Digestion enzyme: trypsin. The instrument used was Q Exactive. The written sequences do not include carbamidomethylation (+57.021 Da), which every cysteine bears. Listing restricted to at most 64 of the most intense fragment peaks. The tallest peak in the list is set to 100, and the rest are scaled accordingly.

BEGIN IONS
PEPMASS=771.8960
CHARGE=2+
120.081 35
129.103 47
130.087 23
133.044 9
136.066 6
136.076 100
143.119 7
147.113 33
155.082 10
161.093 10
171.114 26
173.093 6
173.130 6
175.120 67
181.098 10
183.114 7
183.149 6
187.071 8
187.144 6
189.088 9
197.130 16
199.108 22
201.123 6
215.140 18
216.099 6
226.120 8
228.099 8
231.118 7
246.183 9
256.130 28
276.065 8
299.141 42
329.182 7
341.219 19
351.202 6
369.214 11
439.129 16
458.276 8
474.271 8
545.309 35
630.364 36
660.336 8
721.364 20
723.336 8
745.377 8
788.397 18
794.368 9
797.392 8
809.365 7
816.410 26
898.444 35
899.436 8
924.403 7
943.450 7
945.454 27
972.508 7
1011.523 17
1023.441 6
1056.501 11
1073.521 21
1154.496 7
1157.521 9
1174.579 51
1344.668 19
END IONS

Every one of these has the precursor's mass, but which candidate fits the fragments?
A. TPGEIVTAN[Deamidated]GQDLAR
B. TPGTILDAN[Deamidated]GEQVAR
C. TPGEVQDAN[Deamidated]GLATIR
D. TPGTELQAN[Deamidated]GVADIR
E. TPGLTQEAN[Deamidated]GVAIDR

E fits best. The matched b and y ions number 6 for A, 6 for B, 5 for C, 9 for D and 13 for E.

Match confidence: 0.99
Peaks accounted for:
  171.114 a2+
  175.120 y1+
  181.098 b2-H2O+
  199.108 b2+
  256.130 b3+
  341.219 a4+
  351.202 b4-H2O+
  369.214 b4+
  474.271 y4+
  630.364 y6+
  721.364 y14++
  745.377 y7+
  816.410 y8+
  945.454 y9+
  1056.501 y10-NH3+
  1073.521 y10+
  1157.521 y11-NH3+
  1174.579 y11+
  1344.668 y13+